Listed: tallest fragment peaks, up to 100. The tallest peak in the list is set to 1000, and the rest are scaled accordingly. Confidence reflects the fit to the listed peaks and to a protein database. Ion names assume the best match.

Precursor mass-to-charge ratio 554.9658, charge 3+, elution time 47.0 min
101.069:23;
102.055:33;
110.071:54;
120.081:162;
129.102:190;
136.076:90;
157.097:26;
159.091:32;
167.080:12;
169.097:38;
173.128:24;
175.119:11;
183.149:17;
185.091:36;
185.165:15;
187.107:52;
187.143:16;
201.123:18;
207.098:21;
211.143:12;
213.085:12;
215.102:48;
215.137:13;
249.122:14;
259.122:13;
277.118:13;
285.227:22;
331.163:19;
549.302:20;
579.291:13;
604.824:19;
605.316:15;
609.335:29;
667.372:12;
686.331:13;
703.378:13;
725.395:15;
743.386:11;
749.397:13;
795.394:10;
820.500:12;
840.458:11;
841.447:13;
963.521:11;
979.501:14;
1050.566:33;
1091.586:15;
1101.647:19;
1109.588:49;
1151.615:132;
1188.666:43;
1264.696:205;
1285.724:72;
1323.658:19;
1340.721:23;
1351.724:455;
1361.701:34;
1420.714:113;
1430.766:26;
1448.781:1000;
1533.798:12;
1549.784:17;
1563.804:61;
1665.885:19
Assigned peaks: 136.076 (imm(Y)) | 157.097 (int. PS-28) | 167.080 (int. PS-18) | 173.128 (int. SL-28) | 185.091 (int. PS) | 187.107 (a(2)) | 187.143 (int. LT-28) | 201.123 (int. SL) | 213.085 (int. DP) | 215.102 (b(2)) | 215.137 (int. LT) | 609.335 (y(5)) | 795.394 (y(7)) | 1050.566 (y(9)) | 1151.615 (y(10)) | 1264.696 (y(11)) | 1351.724 (y(12)) | 1430.766 (y(13)-18) | 1448.781 (y(13)) | 1563.804 (y(14))
Match: VDPSLTVRADITGRY
Estimated probability: 0.99
Modifications: none | Precursor error: +1.1 ppm | Intensity explained: 63% | Bonds covered: 8 of 14 | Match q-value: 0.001 | Observed mass: 1661.876 Da

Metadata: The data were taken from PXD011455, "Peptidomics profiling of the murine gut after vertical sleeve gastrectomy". Sample: Mus musculus. Recorded for this sample: extract: 80% acetonitrile supernatant, HLB solid phase extraction, reduced and alkylated peptides. The peptides under study were measured in the absence of a protease digestion step. Measured on Q Exactive.